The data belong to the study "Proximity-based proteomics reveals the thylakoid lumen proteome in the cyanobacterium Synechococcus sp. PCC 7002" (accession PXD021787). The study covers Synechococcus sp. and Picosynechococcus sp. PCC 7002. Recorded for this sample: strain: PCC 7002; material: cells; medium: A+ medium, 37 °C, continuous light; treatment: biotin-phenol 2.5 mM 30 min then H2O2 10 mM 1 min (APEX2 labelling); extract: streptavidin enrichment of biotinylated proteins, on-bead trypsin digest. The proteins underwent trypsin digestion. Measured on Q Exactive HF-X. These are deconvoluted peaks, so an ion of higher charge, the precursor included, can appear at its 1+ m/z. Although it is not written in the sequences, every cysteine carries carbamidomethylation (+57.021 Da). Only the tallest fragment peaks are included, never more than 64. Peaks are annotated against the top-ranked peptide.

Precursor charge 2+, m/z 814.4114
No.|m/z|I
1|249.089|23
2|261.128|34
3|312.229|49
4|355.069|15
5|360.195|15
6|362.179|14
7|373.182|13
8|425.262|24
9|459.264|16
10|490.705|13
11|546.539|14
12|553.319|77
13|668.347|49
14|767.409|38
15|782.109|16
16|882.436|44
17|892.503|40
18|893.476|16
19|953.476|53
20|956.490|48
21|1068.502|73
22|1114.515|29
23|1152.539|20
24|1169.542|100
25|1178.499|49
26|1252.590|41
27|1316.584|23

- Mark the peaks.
  y11 (1169.542) | y5 (553.319) | y10 (1068.502) | y9 (953.476) | y6 (668.347) | b3 (312.229) | y8 (882.436) | y12-CH4SO (1252.590) | y7 (767.409) | b11-H2O (1114.515) | y3 (425.262) | y12 (1316.584) | M(+15.99)T internal (249.089) | y11-NH3 (1152.539) | b4 (459.264)

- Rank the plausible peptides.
  IVVM(+15.99)TDADVDGAHIR [very high, 99%]

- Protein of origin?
  DNA topoisomerase (ATP-hydrolyzing) (gyrB, A0ABT6EZ42, Candidatus Synechococcus), residues 931 to 945.

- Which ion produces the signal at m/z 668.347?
  The peak at m/z 668.347 is y6: the last 6 residues (DGAHIR), charge 1+.

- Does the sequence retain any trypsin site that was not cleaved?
  Zero.